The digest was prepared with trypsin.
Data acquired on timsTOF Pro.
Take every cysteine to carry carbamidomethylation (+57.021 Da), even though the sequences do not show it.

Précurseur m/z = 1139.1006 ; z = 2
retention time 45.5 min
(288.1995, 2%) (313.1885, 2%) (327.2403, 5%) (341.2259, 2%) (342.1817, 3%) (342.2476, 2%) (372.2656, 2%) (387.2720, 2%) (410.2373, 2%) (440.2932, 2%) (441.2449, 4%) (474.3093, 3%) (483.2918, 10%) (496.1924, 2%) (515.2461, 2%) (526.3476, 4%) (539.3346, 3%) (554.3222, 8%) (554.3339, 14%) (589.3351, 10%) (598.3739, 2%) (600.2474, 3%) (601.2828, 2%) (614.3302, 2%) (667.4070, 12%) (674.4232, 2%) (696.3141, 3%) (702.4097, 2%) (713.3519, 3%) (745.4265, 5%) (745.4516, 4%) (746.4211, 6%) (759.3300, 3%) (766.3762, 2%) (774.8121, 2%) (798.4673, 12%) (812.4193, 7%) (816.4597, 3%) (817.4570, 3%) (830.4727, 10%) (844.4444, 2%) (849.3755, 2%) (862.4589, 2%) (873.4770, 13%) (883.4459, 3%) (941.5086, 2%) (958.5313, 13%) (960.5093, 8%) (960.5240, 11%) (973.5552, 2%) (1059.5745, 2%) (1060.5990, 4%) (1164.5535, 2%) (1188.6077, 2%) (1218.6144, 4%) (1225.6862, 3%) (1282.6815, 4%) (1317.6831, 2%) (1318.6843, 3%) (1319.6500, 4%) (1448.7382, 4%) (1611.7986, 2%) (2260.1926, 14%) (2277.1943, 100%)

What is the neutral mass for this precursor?
Neutral mass = 2 × (m/z − 1.00728) = 2276.187 Da.

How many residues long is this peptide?
The peptide has 22 residues.

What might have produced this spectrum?
LAAVQALYQMEVSGAGVDSVIR
Match confidence: 0.99
Runners-up: none close

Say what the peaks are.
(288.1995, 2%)[y2] (313.1885, 2%)[int(QAL)] (327.2403, 5%)[unknown] (341.2259, 2%)[unknown] (342.1817, 3%)[unknown] (342.2476, 2%)[unknown] (372.2656, 2%)[unknown] (387.2720, 2%)[y3] (410.2373, 2%)[unknown] (440.2932, 2%)[unknown] (441.2449, 4%)[unknown] (474.3093, 3%)[y4] (483.2918, 10%)[b5] (496.1924, 2%)[unknown] (515.2461, 2%)[unknown] (526.3476, 4%)[unknown] (539.3346, 3%)[unknown] (554.3222, 8%)[unknown] (554.3339, 14%)[b6] (589.3351, 10%)[y5] (598.3739, 2%)[unknown] (600.2474, 3%)[unknown] (601.2828, 2%)[unknown] (614.3302, 2%)[unknown] (667.4070, 12%)[b7] (674.4232, 2%)[unknown] (696.3141, 3%)[unknown] (702.4097, 2%)[unknown] (713.3519, 3%)[unknown] (745.4265, 5%)[y7] (745.4516, 4%)[unknown] (746.4211, 6%)[unknown] (759.3300, 3%)[unknown] (766.3762, 2%)[unknown] (774.8121, 2%)[unknown] (798.4673, 12%)[unknown] (812.4193, 7%)[unknown] (816.4597, 3%)[y8] (817.4570, 3%)[y8 isotope] (830.4727, 10%)[b8] (844.4444, 2%)[unknown] (849.3755, 2%)[unknown] (862.4589, 2%)[unknown] (873.4770, 13%)[y9] (883.4459, 3%)[unknown] (941.5086, 2%)[b9-NH3] (958.5313, 13%)[b9] (960.5093, 8%)[y10] (960.5240, 11%)[unknown] (973.5552, 2%)[unknown] (1059.5745, 2%)[y11] (1060.5990, 4%)[unknown] (1164.5535, 2%)[unknown] (1188.6077, 2%)[y12] (1218.6144, 4%)[b11] (1225.6862, 3%)[unknown] (1282.6815, 4%)[unknown] (1317.6831, 2%)[b12] (1318.6843, 3%)[unknown] (1319.6500, 4%)[y13] (1448.7382, 4%)[unknown] (1611.7986, 2%)[unknown] (2260.1926, 14%)[unknown] (2277.1943, 100%)[precursor]

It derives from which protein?
Transcription antitermination protein NusB (nusB, B8H535), residues 14 to 35.